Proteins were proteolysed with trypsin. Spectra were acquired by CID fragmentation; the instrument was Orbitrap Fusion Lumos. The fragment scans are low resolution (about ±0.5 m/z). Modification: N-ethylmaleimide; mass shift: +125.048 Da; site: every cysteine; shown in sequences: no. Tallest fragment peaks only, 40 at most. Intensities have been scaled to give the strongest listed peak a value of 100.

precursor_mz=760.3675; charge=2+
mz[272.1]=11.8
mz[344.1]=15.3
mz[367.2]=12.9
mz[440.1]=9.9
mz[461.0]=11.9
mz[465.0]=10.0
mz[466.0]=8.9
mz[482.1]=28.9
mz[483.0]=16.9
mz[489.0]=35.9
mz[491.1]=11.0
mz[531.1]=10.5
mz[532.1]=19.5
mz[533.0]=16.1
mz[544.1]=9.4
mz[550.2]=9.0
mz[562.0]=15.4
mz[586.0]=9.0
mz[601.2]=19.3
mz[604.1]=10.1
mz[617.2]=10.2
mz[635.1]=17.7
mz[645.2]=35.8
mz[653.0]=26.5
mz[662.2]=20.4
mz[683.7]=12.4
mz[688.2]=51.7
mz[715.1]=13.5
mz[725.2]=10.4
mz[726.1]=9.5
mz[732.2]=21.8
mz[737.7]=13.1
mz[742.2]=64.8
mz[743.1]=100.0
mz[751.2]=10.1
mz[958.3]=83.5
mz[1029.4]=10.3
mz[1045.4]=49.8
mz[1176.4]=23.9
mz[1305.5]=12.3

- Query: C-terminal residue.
  Lysine, symbol K.

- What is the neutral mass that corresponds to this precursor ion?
  1518.720 Da, calculated as (m/z − 1.00728) × 2.

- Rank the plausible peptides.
  TLEMSPEQIQESK [secure]

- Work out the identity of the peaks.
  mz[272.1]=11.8 n/a
mz[344.1]=15.3 b3
mz[367.2]=12.9 n/a
mz[440.1]=9.9 n/a
mz[461.0]=11.9 n/a
mz[465.0]=10.0 n/a
mz[466.0]=8.9 n/a
mz[482.1]=28.9 n/a
mz[483.0]=16.9 n/a
mz[489.0]=35.9 n/a
mz[491.1]=11.0 y4
mz[531.1]=10.5 n/a
mz[532.1]=19.5 n/a
mz[533.0]=16.1 n/a
mz[544.1]=9.4 b5-H2O
mz[550.2]=9.0 n/a
mz[562.0]=15.4 b5
mz[586.0]=9.0 n/a
mz[601.2]=19.3 n/a
mz[604.1]=10.1 y5
mz[617.2]=10.2 n/a
mz[635.1]=17.7 n/a
mz[645.2]=35.8 n/a
mz[653.0]=26.5 n/a
mz[662.2]=20.4 n/a
mz[683.7]=12.4 n/a
mz[688.2]=51.7 n/a
mz[715.1]=13.5 n/a
mz[725.2]=10.4 n/a
mz[726.1]=9.5 n/a
mz[732.2]=21.8 y6
mz[737.7]=13.1 n/a
mz[742.2]=64.8 n/a
mz[743.1]=100.0 n/a
mz[751.2]=10.1 precursor-H2O(2+)
mz[958.3]=83.5 y8
mz[1029.4]=10.3 b9
mz[1045.4]=49.8 y9
mz[1176.4]=23.9 y10
mz[1305.5]=12.3 y11

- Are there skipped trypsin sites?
  There are none.